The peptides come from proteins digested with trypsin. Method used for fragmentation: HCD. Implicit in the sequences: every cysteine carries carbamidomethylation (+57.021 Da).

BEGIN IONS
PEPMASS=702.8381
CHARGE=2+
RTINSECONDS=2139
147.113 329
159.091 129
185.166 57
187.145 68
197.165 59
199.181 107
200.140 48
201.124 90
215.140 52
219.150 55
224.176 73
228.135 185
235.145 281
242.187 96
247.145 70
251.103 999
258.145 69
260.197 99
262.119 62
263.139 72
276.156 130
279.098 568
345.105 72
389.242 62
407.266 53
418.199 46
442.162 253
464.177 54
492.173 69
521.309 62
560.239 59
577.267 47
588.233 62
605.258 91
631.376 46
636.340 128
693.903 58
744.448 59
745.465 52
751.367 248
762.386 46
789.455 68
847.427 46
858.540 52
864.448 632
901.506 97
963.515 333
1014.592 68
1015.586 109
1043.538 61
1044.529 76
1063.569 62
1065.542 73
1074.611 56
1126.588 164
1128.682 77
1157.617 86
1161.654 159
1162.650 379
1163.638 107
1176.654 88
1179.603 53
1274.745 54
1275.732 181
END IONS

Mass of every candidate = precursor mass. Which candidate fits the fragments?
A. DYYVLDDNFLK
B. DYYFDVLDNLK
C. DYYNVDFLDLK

Pick A, DYYVLDDNFLK.

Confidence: firm
Fragment matches: 147.113: y1; 235.145: int YV-CO; 242.187: y2-H2O; 251.103: a2; 260.197: y2; 262.119: int NF; 263.139: int YV; 279.098: b2; 345.105: int DDN; 407.266: y3; 442.162: b3; 492.173: int DDNF; 521.309: y4; 636.340: y5; 751.367: y6; 847.427: y7-NH3; 864.448: y7; 963.515: y8; 1126.588: y9